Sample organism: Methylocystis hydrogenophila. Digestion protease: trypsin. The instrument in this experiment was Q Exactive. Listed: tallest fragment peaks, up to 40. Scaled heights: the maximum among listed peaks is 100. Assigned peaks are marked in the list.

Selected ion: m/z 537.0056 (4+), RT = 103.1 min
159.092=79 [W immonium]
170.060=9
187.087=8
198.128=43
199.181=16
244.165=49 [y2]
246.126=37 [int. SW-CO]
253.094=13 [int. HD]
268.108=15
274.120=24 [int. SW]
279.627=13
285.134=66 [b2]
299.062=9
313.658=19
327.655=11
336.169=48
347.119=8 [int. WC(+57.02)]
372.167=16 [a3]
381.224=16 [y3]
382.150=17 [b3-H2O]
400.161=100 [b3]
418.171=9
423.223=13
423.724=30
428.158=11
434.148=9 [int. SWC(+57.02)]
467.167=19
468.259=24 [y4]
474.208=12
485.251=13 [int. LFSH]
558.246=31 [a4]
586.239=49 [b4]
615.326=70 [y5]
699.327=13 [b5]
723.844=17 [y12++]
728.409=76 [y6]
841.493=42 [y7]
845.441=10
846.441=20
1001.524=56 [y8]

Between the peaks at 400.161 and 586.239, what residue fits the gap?
The gap is 186.078, which matches tryptophan (W), residue mass 186.079.

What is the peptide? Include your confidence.
1) FHDWIGDSWC(+57.02)ILFSHPK [almost certain]

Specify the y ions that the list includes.
y2, y3, y4, y5, y6, y7, y8 and y12.

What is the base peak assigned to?
m/z 400.161 is due to b3, that is, the first 3 residues (FHD), charge 1+.

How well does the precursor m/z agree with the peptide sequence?
Using the theoretical m/z of 537.0057, one obtains an error of -0.2 ppm.